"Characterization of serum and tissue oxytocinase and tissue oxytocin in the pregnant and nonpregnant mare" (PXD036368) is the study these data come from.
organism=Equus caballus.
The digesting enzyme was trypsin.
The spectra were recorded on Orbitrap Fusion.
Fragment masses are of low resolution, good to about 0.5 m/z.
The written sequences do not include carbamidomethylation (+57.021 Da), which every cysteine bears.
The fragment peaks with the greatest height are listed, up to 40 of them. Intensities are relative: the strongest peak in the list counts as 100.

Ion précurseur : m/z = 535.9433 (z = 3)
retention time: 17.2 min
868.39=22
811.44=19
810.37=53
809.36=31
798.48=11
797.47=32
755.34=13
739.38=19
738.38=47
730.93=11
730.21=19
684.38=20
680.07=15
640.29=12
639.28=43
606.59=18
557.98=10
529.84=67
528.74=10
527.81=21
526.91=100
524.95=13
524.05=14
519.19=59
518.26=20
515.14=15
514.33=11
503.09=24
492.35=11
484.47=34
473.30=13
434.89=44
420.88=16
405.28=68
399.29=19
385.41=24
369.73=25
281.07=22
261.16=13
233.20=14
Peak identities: y5 = 639.28 | y6 = 738.38 | y6++ = 369.73 | y7 = 809.36 | y7++ = 405.28 | b6 = 684.38 | b7 = 797.47 | b7++ = 399.29 | b8 = 868.39 | b8++ = 434.89 | b9++ = 484.47 | b10++ = 557.98 | b12++ = 680.07 | y5 isotope = 640.29 | y6 isotope = 739.38 | b7 isotope = 798.48
Leading candidate: LIRDEGLAVM[Oxidation]DETK
Confidence in the match: 99%
Matched intensity: 43%; Backbone bonds with an ion: 6 of 13; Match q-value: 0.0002; Protein: Aspartyl/asparaginyl beta-hydroxylase (ASPH, A0A3Q2LSJ6); Residues: 602-615; Organism: Equus caballus; Order not fixed by the main ion series: L1-G6, D11-E12, T13-K14